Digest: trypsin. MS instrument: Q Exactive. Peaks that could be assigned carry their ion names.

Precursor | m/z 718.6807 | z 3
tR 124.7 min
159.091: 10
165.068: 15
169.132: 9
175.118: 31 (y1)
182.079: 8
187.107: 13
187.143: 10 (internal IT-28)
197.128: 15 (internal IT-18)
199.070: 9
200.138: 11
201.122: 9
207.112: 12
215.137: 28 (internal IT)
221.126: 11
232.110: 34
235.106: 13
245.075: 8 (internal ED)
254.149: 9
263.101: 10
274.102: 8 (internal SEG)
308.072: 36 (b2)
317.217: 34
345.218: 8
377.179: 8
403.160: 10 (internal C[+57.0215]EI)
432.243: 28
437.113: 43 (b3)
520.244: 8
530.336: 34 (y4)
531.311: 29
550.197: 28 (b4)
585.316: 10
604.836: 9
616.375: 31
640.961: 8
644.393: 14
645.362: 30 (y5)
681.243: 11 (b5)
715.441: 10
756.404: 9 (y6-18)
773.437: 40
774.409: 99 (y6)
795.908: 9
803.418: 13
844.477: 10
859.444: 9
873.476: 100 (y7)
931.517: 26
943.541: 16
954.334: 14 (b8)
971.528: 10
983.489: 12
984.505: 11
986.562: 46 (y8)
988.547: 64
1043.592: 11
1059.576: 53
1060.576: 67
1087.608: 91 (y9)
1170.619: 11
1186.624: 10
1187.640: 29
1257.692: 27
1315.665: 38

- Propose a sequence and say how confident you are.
  M[+15.9949]C[+57.0215]EIMSEGITLVEDINKR
Estimated confidence: firm, 99%

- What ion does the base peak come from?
  m/z 873.476: y7, the last 7 residues (VEDINKR), charge 1+.

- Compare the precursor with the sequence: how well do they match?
  Calculation gives m/z 718.6795, hence an error of +1.7 ppm.